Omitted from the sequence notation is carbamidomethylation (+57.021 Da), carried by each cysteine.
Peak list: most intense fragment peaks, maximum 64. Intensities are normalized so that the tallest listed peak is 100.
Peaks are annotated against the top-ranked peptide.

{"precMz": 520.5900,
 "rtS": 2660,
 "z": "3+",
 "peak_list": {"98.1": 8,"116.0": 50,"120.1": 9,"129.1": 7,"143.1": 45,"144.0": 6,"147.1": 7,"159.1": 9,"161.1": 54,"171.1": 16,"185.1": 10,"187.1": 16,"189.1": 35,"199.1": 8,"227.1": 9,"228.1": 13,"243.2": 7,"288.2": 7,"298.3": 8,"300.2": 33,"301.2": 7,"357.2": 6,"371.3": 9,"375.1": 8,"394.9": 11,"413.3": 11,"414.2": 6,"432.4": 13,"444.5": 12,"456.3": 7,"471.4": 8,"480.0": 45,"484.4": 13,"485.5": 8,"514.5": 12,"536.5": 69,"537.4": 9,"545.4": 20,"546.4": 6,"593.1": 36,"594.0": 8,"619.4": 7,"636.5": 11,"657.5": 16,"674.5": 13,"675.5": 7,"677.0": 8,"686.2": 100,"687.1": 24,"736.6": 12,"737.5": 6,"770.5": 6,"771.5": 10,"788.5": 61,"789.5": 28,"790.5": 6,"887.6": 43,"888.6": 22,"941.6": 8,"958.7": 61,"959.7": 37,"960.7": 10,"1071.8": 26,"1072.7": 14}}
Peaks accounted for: y1+ = 147.1, y3+ = 375.1, y8++ = 480.0, b10++ = 593.1, y1-H2O+ = 129.1, b2-H2O+ = 227.1
Candidate: DEEINQQSQLVEK (65%); else VSGGNEQTLEAETPK (15%); else none of these (20%)
Precursor neutral mass: 1558.748 Da

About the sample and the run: The proteins were cleaved with trypsin. MS instrument: Orbitrap Eclipse. Expect fragment mass errors of up to 0.5 m/z.